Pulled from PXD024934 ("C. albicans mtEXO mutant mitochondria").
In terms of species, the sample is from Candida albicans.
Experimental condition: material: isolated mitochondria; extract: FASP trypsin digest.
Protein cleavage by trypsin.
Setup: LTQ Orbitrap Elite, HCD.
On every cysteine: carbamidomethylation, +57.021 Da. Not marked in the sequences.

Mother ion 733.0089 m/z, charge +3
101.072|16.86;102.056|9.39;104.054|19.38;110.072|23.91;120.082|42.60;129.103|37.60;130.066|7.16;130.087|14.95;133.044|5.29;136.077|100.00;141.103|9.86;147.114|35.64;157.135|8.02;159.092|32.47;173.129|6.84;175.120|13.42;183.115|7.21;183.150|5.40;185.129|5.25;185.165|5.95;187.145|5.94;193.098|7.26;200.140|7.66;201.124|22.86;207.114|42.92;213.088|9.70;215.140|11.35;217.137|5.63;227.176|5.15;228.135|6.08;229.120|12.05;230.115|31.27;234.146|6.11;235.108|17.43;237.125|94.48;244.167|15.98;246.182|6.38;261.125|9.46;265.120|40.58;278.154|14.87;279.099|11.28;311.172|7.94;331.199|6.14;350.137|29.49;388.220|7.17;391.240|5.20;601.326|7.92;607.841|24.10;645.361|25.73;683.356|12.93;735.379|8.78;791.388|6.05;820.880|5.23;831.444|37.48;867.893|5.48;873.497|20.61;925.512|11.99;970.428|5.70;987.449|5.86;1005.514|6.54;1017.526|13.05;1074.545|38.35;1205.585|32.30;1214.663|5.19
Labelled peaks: 102.056 -> imm E, 104.054 -> imm M, 110.072 -> imm H, 120.082 -> imm F, 129.103 -> y(1)-H2O+, 130.087 -> y(1)-NH3+, 136.077 -> imm Y, 147.114 -> y(1)+, 207.114 -> a(2)+, 235.108 -> b(2)+, 261.125 -> y(2)-NH3+, 278.154 -> y(2)+, 350.137 -> b(3)+, 391.240 -> y(3)+, 645.361 -> y(6)-NH3+, 867.893 -> y(16)++, 873.497 -> y(9)+
Candidates, best first:
  AYDLSDFMDEHPGGSAIIMK, 90%
Modifications: none; Chemical formula: C96H145N23O32S2; Theoretical neutral mass: 2195.9867 Da; Share of listed intensity explained: 41%; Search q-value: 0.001; Source protein: L-lactate dehydrogenase (cytochrome) (CYB2, Q5AKX8); Protein positions: 25-44; Taxon: Candida albicans; Precursor neutral mass: 2196.005 Da; Order not shown by the fragments: A1-Y2, S5-H11, P12-I17